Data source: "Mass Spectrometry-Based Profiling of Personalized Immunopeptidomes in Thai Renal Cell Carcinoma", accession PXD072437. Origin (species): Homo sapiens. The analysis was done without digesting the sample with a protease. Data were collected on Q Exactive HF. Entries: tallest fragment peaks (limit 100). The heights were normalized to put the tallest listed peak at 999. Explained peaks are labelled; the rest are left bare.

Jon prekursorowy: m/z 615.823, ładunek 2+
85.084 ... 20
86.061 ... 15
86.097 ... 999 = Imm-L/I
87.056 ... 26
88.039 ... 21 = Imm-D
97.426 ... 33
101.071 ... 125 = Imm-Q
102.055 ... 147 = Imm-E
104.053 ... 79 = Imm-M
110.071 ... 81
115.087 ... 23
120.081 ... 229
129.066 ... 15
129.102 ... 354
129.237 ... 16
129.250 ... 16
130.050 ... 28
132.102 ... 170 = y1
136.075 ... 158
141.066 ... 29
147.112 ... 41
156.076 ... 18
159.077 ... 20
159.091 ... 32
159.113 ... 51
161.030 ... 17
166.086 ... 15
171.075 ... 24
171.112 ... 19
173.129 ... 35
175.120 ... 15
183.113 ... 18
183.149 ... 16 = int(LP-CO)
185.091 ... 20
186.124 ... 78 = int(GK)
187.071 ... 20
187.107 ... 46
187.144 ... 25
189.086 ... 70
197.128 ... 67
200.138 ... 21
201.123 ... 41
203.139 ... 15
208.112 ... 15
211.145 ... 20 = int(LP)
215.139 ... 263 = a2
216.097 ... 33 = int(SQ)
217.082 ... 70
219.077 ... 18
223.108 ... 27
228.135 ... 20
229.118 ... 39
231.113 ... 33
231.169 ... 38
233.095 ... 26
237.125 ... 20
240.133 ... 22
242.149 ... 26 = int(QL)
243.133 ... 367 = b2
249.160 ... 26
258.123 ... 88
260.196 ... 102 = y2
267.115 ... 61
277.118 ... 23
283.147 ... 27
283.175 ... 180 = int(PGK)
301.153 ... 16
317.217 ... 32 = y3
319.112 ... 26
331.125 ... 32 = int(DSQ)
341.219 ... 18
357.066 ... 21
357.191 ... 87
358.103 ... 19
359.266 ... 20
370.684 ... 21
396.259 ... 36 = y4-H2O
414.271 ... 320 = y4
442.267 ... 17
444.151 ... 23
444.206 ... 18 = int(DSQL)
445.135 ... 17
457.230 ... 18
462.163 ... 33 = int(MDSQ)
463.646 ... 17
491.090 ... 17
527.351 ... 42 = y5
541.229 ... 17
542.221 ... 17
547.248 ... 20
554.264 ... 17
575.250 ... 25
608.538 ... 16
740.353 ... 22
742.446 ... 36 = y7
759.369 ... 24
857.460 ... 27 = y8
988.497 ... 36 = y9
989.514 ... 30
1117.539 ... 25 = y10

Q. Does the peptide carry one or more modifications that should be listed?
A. None to report.

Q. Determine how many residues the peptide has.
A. The peptide is 11 residues long.

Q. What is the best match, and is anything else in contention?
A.
1) IEMDSQLPGKL | very high, 99%